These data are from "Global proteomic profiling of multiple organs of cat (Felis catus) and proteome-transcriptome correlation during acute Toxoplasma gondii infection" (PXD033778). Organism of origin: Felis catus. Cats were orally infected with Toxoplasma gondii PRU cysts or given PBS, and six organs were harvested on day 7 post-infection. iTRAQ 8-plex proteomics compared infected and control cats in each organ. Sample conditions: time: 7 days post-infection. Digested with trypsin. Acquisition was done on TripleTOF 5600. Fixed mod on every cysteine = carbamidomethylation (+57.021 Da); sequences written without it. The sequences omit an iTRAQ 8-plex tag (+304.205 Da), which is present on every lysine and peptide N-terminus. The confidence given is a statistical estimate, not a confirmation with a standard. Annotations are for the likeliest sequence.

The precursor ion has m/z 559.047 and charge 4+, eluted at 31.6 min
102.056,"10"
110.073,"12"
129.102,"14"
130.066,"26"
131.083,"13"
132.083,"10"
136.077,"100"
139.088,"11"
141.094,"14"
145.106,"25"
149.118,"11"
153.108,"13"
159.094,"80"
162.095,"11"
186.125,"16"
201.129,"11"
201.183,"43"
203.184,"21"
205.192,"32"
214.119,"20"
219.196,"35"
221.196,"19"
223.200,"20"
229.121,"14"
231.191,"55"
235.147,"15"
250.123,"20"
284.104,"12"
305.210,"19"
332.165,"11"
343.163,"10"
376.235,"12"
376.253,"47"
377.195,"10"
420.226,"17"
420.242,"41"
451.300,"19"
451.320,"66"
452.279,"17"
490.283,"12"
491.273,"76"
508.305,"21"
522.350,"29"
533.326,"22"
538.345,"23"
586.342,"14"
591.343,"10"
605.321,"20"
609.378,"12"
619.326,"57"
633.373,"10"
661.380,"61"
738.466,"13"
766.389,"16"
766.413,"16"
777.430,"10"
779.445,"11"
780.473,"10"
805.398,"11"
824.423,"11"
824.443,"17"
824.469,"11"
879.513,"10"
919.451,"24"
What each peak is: y1 +K 451.320 | y2 +A 522.350 | y3 +S 609.378 | y5²⁺ +ET 420.242 | b1 +A 376.253 | b2 +D 491.273 | b3 +Q 619.326 | b4 +W 805.398 | b5 +N 919.451 | a3 591.343 | imm. Y 136.077 | imm. W 159.094 | tag ion 305.210
Candidate sequences:
* ADQWNVNYVETSAK [very high, 99%]
Mods: only the fixed ones
Theoretical neutral mass: 2232.1636 Da
Explained intensity: 39%
Source protein: Small monomeric GTPase (RALA, A0ABI7XH31)
Residues: 146-159
Organism: Felis catus
Order taken from the database: V6-V9, E10-T11